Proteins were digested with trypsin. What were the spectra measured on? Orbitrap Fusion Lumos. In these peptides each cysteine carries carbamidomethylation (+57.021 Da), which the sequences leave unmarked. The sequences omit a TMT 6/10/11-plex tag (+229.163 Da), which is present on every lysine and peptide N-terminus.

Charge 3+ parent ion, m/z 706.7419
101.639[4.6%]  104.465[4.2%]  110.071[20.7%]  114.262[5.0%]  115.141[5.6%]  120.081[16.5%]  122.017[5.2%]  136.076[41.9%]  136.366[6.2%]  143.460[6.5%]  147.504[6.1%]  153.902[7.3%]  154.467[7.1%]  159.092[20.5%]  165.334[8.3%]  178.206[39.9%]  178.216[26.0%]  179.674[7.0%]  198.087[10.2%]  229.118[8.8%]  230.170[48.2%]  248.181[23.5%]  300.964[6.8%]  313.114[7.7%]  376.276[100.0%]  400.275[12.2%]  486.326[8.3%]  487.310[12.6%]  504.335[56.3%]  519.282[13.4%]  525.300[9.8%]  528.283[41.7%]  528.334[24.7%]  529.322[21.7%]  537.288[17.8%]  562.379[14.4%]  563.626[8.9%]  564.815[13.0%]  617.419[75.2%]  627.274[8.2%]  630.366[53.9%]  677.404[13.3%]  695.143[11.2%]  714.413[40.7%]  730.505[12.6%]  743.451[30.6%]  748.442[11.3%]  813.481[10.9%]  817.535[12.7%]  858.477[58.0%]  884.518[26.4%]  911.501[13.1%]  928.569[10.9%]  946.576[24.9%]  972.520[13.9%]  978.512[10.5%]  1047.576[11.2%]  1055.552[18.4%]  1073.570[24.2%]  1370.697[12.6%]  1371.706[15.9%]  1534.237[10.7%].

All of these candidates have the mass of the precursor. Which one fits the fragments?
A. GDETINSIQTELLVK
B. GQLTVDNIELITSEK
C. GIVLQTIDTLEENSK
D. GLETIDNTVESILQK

Answer: D
Compare the matched b and y ions: 1 for A, 2 for B, 2 for C and 13 for D.

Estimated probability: 99%
Peaks accounted for: y1 at 376.276; y2 at 504.335; y3 at 617.419; y4 at 730.505; y5 at 817.535; y6 at 946.576; b2 at 400.275; b3 at 529.322; b4 at 630.366; b5 at 743.451; b6 at 858.477; b7 at 972.520; b8 at 1073.570; y2-H2O at 486.326; y2-NH3 at 487.310; y6-H2O at 928.569; b8-H2O at 1055.552; b11-H2O at 1370.697; internal ID at 229.118; intact tag at 230.170; b11-H2O+i at 1371.706